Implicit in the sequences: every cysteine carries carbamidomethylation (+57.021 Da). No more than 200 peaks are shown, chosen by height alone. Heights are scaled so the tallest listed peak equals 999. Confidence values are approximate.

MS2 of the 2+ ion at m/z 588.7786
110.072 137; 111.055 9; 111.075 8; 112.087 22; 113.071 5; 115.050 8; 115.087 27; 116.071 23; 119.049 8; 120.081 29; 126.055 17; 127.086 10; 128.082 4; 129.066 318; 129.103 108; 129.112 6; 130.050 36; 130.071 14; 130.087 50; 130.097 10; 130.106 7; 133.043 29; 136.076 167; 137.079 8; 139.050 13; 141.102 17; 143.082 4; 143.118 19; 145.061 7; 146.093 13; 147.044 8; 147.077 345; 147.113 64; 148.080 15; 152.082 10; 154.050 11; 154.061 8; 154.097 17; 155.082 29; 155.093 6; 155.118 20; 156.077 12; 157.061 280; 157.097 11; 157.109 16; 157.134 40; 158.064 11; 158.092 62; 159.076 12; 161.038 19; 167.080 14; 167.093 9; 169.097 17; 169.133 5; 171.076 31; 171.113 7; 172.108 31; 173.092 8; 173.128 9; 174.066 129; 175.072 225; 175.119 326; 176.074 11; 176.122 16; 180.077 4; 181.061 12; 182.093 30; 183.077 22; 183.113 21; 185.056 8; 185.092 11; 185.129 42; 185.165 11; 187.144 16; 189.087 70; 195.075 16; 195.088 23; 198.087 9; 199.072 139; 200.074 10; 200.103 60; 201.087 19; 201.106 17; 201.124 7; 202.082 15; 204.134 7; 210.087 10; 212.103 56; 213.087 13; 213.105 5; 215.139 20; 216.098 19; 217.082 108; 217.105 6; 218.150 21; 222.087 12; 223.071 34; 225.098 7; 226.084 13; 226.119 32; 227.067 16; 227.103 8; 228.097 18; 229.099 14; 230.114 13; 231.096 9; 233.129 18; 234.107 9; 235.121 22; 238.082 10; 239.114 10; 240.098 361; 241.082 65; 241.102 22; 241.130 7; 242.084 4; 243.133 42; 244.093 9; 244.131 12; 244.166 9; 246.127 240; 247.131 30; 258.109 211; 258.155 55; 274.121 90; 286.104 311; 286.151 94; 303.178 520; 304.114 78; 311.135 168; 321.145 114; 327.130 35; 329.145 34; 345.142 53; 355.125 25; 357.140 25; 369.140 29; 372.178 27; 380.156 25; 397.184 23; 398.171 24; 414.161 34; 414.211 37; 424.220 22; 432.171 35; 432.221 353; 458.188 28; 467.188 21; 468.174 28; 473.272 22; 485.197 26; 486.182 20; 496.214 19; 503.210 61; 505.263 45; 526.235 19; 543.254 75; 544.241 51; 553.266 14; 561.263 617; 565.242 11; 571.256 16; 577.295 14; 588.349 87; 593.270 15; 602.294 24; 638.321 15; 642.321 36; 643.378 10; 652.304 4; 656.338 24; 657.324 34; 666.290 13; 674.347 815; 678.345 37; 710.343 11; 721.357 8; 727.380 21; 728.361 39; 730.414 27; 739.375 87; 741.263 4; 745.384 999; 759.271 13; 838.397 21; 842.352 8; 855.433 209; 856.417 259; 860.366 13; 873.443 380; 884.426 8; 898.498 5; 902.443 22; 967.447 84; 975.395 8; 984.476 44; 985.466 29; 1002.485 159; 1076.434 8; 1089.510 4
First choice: SSEQALEEQR (very strong)
Mods: none
Elemental formula: C46H77N15O21
Theoretical neutral mass: 1175.5418 Da
Error: +0.7 ppm
Explained intensity: 68%
Cleavages seen: 9 of 9
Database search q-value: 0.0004
Measured neutral mass: 1175.543 Da
Peak annotations: y1 +R at 175.119 | y2 +Q at 303.178 | y3 +E at 432.221 | y4 +E at 561.263 | y5 +L at 674.347 | y6 +A at 745.384 | y7 +Q at 873.443 | y8 +E at 1002.485 | y9 +S at 1089.510 | b2 +SS at 175.072 | b3 +E at 304.114 | b4 +Q at 432.171 | b5 +A at 503.210 | y1-H2O at 157.109 | y1-NH3 at 158.092 | y2-NH3 at 286.151 | y3-H2O at 414.211 | y4-H2O at 543.254 | y4-NH3 at 544.241 | y5-H2O at 656.338 | y5-NH3 at 657.324 | y6-H2O at 727.380 | y6-NH3 at 728.361 | y7-H2O at 855.433 | y7-NH3 at 856.417 | y8-H2O at 984.476 | y8-NH3 at 985.466 | b2-H2O at 157.061 | b3-H2O at 286.104 | b4-H2O at 414.161 | b5-H2O at 485.197 | b5-NH3 at 486.182 | a2 at 147.077 | internal-AL-CO at 157.134 | internal-QA-CO at 172.108 | internal-AL at 185.129 | internal-SE-CO at 189.087 | internal-SE-H2O at 199.072 | internal-QA at 200.103 | internal-LE-CO at 215.139 | internal-SE at 217.082 | internal-EQ-CO at 230.114 | internal-EQ-H2O at 240.098 | internal-LE at 243.133 | internal-EQ at 258.109 | internal-EQA-H2O at 311.135 | internal-SEQ-H2O at 327.130 | internal-EQA at 329.145 | internal-SEQ at 345.142 | internal-LEE at 372.178 | immonium R-NH3 at 112.087 | immonium R at 129.112 | a2 isotope at 148.080 | b2 isotope at 176.074 | y1 isotope at 176.122 | internal-SE-H2O isotope at 200.074 | internal-QA isotope at 201.106 | internal-EQ-H2O isotope at 241.102

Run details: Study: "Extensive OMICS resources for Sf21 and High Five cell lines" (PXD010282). Species in the dataset: Spodoptera frugiperda and Trichoplusia ni. Proteins were proteolysed with trypsin. The software merged each recognised isotope cluster into one peak at charge 1.